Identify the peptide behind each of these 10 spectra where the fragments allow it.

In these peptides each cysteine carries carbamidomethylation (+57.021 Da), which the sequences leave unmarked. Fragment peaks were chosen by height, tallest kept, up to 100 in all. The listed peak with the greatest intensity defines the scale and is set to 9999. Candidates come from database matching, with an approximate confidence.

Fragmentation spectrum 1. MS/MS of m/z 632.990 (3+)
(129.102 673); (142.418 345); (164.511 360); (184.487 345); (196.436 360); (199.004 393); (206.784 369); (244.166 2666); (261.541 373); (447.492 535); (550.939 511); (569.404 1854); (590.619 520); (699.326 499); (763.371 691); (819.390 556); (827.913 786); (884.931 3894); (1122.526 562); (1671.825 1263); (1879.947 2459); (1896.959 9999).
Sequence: KPQDNLRPEGDFQQPK
ID confidence: highly likely
Molecular formula: C82H129N25O27; Organism: Trichoplusia ni
Fragment ions:
1896.959 → precursor
884.931 → y15(2+)
244.166 → y2
1671.825 → y14
763.371 → b13(2+)
129.102 → y1-H2O
819.390 → y7

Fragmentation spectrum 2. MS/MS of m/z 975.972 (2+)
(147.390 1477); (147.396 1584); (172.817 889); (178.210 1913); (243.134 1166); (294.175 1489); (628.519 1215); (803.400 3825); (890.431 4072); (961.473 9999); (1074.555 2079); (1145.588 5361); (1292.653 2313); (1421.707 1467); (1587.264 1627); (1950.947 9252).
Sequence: EAIESEFAIASPSDSNRK
ID confidence: highly likely
Molecular formula: C82H131N23O32
Fragment ions:
961.473 → y9
1950.947 → precursor
1145.588 → y11
890.431 → y8
803.400 → y7
1292.653 → y12
1074.555 → y10
1421.707 → y13
243.134 → int IE

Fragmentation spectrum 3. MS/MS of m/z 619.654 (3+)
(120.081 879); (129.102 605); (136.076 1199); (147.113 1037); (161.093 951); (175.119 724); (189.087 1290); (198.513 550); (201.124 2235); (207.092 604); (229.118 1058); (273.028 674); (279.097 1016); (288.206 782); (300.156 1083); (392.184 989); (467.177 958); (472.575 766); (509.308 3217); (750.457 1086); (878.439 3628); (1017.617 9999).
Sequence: TSDYIMEPGIFSQLKK
ID confidence: highly likely
Molecular formula: C84H133N19O26S; Organism: Trichoplusia ni
Fragment ions:
1017.617 → y9
878.439 → y15(2+)
509.308 → y9(2+)
189.087 → b2
136.076 → imm(Y)
750.457 → y6
147.113 → y1
279.097 → int DY
392.184 → int DYI
467.177 → b4
161.093 → a2
120.081 → imm(F)
129.102 → y1-H2O

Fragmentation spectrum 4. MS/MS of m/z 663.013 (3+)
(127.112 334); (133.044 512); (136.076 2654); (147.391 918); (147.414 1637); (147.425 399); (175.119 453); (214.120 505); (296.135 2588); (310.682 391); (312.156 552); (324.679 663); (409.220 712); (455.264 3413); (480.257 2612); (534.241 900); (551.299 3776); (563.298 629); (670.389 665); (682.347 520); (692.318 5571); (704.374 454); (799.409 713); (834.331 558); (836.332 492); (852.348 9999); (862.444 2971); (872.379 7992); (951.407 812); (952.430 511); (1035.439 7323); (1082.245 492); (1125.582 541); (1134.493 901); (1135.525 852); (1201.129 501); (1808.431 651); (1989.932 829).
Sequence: SAHLAAPVDPTQESKPPNK
ID confidence: highly likely
Molecular formula: C86H139N25O29; Organism: Trichoplusia ni
Fragment ions:
551.299 → b6
455.264 → y4
862.444 → b9
480.257 → b5
296.135 → b3
409.220 → b4
670.389 → y6
324.679 → b7(2+)
563.298 → y10(2+)
312.156 → int PVD
1125.582 → y10

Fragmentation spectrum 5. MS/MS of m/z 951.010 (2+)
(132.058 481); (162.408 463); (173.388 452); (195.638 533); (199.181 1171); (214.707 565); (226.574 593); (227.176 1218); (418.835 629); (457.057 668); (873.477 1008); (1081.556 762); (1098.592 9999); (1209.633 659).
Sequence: IIVSDFQPQGQSVLNQK
ID confidence: about even
Fragment ions:
1098.592 → y10
227.176 → b2
199.181 → a2
873.477 → y8
1081.556 → y10-NH3
1209.633 → y11-NH3

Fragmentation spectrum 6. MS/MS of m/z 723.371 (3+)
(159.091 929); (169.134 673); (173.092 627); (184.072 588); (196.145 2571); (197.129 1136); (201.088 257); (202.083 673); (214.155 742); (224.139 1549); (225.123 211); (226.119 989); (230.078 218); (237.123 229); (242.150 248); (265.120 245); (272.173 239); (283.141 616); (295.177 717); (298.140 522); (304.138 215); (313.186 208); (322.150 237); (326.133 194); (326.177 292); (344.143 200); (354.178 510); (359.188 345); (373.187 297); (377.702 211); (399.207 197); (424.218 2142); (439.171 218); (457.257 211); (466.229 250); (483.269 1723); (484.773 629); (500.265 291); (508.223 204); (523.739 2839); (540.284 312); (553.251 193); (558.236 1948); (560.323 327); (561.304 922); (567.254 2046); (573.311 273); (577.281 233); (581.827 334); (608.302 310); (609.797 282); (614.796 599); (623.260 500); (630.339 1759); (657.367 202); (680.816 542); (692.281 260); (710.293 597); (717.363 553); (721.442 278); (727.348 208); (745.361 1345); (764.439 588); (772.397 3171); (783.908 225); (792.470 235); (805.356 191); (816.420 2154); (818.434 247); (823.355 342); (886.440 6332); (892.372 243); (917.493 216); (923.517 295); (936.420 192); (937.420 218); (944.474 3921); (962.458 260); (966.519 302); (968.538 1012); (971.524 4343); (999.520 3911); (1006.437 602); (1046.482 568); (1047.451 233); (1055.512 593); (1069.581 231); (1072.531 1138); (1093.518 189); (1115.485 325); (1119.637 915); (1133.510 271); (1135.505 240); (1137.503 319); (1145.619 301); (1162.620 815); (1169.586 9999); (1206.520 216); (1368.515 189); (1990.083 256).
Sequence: RASAATVDNLPQGAWFPNPR
ID confidence: almost certain
Molecular formula: C96H146N30O28; Organism: Trichoplusia ni
Fragment ions:
1169.586 → y10
886.440 → b9
971.524 → a10
944.474 → y8
999.520 → b10
772.397 → b8
816.420 → y6
630.339 → y5
483.269 → y4
1072.531 → y9
226.119 → int PQ
159.091 → imm(W)
202.083 → int DN-CO
173.092 → int AT
283.141 → int PQG
1055.512 → y9-NH3
717.363 → precursor-H2O(3+)
354.178 → int PQGA
540.284 → b6-H2O
500.265 → b10(2+)
272.173 → y2
230.078 → int DN
457.257 → b5
377.702 → b8-H2O(2+)
657.367 → b7

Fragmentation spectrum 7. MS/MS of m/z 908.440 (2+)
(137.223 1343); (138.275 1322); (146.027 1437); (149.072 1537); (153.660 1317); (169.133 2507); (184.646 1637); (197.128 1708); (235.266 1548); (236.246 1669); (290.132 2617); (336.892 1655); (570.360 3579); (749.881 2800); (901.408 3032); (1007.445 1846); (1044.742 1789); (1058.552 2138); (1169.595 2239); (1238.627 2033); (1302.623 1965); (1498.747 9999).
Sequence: WMPVDEYTSHPLVNK
ID confidence: highly likely
Molecular formula: C83H122N20O24S; Organism: Trichoplusia ni
Fragment ions:
1498.747 → y13
570.360 → y5
749.881 → y13(2+)
290.132 → a2
169.133 → int PV-CO
1169.595 → y10-H2O
1058.552 → y9
1302.623 → y11
197.128 → int PV

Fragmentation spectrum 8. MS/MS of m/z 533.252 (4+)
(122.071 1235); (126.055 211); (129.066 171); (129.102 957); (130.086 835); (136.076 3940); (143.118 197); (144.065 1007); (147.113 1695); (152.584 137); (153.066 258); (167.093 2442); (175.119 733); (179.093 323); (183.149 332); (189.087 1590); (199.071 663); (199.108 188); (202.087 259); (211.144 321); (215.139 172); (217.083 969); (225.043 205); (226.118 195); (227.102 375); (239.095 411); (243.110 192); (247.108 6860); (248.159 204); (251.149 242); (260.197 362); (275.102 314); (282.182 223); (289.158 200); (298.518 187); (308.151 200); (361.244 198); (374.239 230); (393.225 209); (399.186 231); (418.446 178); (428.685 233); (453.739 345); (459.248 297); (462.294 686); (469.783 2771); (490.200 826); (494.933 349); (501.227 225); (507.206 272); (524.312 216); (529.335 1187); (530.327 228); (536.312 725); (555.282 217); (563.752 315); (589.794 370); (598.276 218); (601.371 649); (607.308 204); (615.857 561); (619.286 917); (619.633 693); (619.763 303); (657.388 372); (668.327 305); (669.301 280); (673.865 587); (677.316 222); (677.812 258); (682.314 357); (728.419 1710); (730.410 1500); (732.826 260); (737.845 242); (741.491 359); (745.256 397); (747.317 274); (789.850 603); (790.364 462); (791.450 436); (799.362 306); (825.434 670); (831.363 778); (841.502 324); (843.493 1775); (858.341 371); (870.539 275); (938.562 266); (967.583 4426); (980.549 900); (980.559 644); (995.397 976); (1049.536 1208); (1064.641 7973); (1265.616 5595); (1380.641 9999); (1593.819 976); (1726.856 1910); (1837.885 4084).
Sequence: (pyro)-QYEDEHDHLHLEVQNIK
ID confidence: almost certain
Molecular formula: C93H136N26O32; Organism: Trichoplusia ni
Fragment ions:
247.108 → a2
1837.885 → y15-H2O
136.076 → imm(Y)
1726.856 → y14
843.493 → y7
147.113 → y1
730.410 → y6
1593.819 → y13-H2O
129.102 → y1-H2O
980.549 → y8
130.086 → y1-NH3
601.371 → y5
615.857 → y10(2+)
260.197 → y2
494.933 → y12(3+)
275.102 → b2
374.239 → y3

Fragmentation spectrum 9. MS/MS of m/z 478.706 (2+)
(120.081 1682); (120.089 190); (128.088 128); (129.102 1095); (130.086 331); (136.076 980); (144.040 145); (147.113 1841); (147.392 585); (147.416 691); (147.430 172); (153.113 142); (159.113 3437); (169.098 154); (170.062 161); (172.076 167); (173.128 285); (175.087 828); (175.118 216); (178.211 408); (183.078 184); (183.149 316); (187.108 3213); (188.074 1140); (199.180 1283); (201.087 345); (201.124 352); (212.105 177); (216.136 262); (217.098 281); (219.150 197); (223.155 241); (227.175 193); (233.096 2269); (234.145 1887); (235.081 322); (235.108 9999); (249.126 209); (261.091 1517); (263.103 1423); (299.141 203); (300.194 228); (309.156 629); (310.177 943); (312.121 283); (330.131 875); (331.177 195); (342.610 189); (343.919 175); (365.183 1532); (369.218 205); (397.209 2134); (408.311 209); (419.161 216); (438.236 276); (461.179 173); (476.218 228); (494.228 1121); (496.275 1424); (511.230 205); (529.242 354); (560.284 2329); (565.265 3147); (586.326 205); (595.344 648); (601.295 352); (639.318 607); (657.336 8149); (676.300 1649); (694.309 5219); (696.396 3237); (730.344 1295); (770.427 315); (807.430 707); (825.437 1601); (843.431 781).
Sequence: DFEAEMSK
ID confidence: almost certain
Molecular formula: C40H61N9O16S; Organism: Trichoplusia ni
Fragment ions:
235.108 → a2
694.309 → y6
565.265 → y5
234.145 → y2
147.113 → y1
120.081 → imm(F)
676.300 → y6-H2O
365.183 → y3
263.103 → b2
494.228 → y4
129.102 → y1-H2O
330.131 → int EAE
130.086 → y1-NH3
312.121 → int EAE-H2O
216.136 → y2-H2O
476.218 → y4-H2O
419.161 → int AEMS

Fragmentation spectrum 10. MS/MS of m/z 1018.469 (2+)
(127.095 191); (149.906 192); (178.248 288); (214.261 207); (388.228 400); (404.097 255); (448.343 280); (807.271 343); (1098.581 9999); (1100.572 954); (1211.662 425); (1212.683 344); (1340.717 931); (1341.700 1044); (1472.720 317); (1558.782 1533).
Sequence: SETCSMEIPELELEVGGR
ID confidence: highly likely
Molecular formula: C83H138N22O33S2
Fragment ions:
1098.581 → y10
1558.782 → y14
1340.717 → y12
1211.662 → y11
388.228 → y4
807.271 → b7-H2O

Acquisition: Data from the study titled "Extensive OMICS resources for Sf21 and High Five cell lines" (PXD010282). Organisms in this study: Spodoptera frugiperda and Trichoplusia ni. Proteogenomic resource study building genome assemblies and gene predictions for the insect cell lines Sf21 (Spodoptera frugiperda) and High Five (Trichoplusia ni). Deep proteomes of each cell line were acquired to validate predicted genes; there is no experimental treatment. Digestion protease: trypsin. These are deconvoluted peaks, so an ion of higher charge, the precursor included, can appear at its 1+ m/z.